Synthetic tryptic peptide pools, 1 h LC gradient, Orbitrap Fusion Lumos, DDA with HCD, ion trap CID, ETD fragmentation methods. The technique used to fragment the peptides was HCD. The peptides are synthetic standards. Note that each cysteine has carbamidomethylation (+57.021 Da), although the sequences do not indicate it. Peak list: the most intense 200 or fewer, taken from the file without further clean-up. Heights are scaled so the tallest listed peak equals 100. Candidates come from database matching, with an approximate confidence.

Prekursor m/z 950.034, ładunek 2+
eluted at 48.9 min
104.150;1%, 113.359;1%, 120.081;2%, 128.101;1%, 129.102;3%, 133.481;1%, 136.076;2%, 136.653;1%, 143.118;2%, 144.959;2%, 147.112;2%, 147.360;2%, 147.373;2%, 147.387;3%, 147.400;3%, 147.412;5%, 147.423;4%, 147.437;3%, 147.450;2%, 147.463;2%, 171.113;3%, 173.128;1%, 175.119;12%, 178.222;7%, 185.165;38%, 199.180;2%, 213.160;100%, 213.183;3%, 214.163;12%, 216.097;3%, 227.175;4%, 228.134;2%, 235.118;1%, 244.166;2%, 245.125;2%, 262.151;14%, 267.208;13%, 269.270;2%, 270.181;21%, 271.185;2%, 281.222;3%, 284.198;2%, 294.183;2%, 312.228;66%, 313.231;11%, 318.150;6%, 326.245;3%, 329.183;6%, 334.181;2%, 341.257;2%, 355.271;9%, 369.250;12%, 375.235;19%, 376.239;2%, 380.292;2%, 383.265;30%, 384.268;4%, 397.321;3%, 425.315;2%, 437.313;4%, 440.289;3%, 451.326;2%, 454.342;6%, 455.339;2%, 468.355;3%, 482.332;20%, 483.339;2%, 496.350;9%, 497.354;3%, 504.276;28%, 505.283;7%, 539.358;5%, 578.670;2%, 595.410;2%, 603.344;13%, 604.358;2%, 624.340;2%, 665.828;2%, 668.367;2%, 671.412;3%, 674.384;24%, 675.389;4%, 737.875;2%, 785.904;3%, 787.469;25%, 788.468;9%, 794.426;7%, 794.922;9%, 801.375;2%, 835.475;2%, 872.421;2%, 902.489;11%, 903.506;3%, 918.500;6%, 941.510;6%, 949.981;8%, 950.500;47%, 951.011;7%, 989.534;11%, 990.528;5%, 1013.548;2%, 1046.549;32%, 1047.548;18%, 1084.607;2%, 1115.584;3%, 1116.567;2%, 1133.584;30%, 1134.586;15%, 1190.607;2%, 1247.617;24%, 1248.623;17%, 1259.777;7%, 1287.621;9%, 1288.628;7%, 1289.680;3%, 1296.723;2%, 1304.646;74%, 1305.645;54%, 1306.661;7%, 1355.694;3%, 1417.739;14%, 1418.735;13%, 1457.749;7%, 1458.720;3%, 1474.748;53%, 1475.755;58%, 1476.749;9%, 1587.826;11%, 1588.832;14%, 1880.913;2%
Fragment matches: 175.119 -> y1 | 262.151 -> y2 | 375.235 -> y3 | 504.276 -> y4 | 603.344 -> y5 | 674.384 -> y6 | 787.469 -> y7 | 902.489 -> y8 | 989.534 -> y9 | 1046.549 -> y10 | 1133.584 -> y11 | 1247.617 -> y12 | 1304.646 -> y13 | 1417.739 -> y14 | 1474.748 -> y15 | 737.875 -> y15^2 | 1587.826 -> y16 | 794.426 -> y16^2 | 213.160 -> b2 | 312.228 -> b3 | 425.315 -> b4 | 482.332 -> b5 | 595.410 -> b6 | 1296.723 -> b14 | 245.125 -> y2-17 | 1115.584 -> y11-18 | 1116.567 -> y11-17 | 1287.621 -> y13-17 | 1457.749 -> y15-17 | 785.904 -> y16-17^2 | 185.165 -> a2 | 397.321 -> a4 | 454.342 -> a5 | 941.510 -> prec-17^2 | 143.118 -> internal IG-28 | 171.113 -> internal IG | 228.134 -> internal GLG | 270.181 -> internal VIG | 284.198 -> internal IGL | 326.245 -> internal LVI | 383.265 -> internal LVIG | 214.163 -> b2 13C | 271.185 -> internal VIG 13C | 313.231 -> b3 13C | 376.239 -> y3 13C | 384.268 -> internal LVIG 13C | 455.339 -> a5 13C | 483.339 -> b5 13C | 505.283 -> y4 13C | 675.389 -> y6 13C | 788.468 -> y7 13C | 794.922 -> y16^2 13C | 903.506 -> y8 13C | 990.528 -> y9 13C | 1047.548 -> y10 13C | 1134.586 -> y11 13C | 1248.623 -> y12 13C | 1288.628 -> y13-17 13C | 1305.645 -> y13 13C | 1306.661 -> y13 13C2 | 1418.735 -> y14 13C | 1475.755 -> y15 13C | 1476.749 -> y15 13C2 | 1588.832 -> y16 13C
Best candidate: VLVIGLGNSGSDIAVELSR
Conf.: 0.99
Lower-ranked matches: -
PTMs: none; Theoretical neutral mass: 1898.0473 Da; Intensity explained: 79%; Cleavages seen: 17 of 18; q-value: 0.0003; Observed mass: 1898.053 Da; Stretches of unproven order: V1-L2